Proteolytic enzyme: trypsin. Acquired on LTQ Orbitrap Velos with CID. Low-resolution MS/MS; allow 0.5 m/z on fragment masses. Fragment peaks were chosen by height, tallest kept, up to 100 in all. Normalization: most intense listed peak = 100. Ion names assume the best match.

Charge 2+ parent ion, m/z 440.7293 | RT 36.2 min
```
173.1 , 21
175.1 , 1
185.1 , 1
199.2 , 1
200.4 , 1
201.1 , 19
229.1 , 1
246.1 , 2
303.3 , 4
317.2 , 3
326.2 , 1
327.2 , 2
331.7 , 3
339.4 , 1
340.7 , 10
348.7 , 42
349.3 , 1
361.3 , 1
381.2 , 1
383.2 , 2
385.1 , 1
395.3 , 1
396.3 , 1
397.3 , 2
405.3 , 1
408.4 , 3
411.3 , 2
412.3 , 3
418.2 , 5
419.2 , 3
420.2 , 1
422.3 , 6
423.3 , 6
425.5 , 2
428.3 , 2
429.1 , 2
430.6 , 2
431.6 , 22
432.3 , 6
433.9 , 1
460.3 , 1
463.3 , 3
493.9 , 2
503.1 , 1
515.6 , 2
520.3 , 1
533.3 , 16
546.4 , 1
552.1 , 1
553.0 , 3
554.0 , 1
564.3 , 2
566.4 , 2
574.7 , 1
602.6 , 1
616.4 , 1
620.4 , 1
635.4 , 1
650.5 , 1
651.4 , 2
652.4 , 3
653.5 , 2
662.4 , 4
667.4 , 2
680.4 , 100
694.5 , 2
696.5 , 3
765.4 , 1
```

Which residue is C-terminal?
R = arginine.

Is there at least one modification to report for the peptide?
No.

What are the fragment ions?
| m/z | ion |
|---|---|
| 173.1 | a2 |
| 201.1 | b2 |
| 317.2 | y3 |
| 340.7 | y6++ |
| 418.2 | y4 |
| 431.6 | precursor-H2O++ |
| 463.3 | b4 |
| 533.3 | y5 |
| 662.4 | y6-H2O |
| 680.4 | y6 |

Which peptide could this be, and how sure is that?
SLFDTAAR
Est. probability: 99%